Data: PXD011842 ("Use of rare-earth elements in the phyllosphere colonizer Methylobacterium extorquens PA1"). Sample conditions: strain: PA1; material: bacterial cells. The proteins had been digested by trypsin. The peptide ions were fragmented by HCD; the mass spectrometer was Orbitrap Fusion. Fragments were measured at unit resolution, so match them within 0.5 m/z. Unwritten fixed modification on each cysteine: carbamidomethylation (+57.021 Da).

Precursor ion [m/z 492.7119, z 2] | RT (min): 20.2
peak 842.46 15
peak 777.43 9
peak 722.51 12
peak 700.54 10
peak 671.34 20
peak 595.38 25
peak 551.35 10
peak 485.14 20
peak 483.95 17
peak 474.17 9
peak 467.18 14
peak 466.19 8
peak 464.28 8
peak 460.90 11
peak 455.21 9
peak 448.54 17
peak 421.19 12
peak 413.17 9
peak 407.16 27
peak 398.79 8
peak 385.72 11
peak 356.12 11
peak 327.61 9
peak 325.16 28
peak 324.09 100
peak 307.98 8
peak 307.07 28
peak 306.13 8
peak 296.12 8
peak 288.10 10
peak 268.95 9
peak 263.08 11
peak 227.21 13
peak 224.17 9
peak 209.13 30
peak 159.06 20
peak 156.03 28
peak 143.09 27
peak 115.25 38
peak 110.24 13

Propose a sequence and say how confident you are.
1. AAGNWEEAH [99%]

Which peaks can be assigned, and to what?
| m/z | ion |
|---|---|
| 156.03 | y1 |
| 227.21 | y2 |
| 356.12 | y3 |
| 485.14 | y4 |
| 671.34 | y5 |
| 842.46 | y7 |
| 143.09 | b2 |
| 209.13 | y2-H2O |
| 467.18 | y4-H2O |
| 296.12 | b4-H2O |
| 115.25 | a2 |
| 483.95 | precursor-H2O^2+ |
| 110.24 | imm(H) |
| 159.06 | imm(W) |

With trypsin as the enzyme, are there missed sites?
No, none.

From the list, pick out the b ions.
b2.

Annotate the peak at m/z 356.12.
Assignment for m/z 356.12: y3, i.e. the last 3 residues (EAH), charge 1+.

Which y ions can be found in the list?
y1, y2, y3, y4, y5 and y7.